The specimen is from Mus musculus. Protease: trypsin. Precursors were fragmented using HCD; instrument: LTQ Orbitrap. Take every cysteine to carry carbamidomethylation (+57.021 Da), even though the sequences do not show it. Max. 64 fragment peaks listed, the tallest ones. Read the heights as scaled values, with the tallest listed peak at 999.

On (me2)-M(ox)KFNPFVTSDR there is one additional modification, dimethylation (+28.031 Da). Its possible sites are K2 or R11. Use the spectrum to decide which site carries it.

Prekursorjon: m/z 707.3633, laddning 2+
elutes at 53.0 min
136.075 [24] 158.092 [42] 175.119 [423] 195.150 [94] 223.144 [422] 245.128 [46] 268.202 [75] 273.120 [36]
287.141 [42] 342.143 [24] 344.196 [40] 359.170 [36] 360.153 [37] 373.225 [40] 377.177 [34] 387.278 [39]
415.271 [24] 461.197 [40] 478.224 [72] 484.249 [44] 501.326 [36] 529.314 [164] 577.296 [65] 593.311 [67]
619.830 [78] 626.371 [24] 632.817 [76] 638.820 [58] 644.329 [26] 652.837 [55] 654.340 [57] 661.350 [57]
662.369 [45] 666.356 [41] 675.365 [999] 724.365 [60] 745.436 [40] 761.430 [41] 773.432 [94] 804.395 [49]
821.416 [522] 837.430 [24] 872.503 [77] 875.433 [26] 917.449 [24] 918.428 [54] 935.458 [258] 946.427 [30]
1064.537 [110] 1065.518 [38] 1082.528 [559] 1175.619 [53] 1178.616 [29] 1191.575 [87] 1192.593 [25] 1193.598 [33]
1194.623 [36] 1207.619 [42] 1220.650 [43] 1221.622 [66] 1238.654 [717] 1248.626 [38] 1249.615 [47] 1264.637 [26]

The modification is assigned to K2: (me2)-M(ox)K(me2)FNPFVTSDR. Evidence: y1 at 175.119, y7 at 821.416 and y9 at 1082.528. Fits K2. Does not fit R11.

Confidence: fairly high, 90%
Labelled peaks: 158.092 = y1-NH3; 175.119 = y1; 245.128 = internal PF; 268.202 = b2-CH4SO; 273.120 = y2-NH3; 344.196 = internal PFV; 359.170 = y3-H2O; 360.153 = y3-NH3; 377.177 = y3; 415.271 = b3-CH4SO; 461.197 = y4-NH3; 478.224 = y4; 529.314 = b4-CH4SO; 577.296 = y5; 593.311 = b4; 619.830 = y10 2+; 675.365 = parent-CH4SO 2+; 724.365 = y6; 773.432 = b6-CH4SO; 804.395 = y7-NH3; 821.416 = y7; 837.430 = b6; 872.503 = b7-CH4SO; 917.449 = y8-H2O; 918.428 = y8-NH3; 935.458 = y8; 1082.528 = y9; 1220.650 = y10-H2O; 1221.622 = y10-NH3; 1238.654 = y10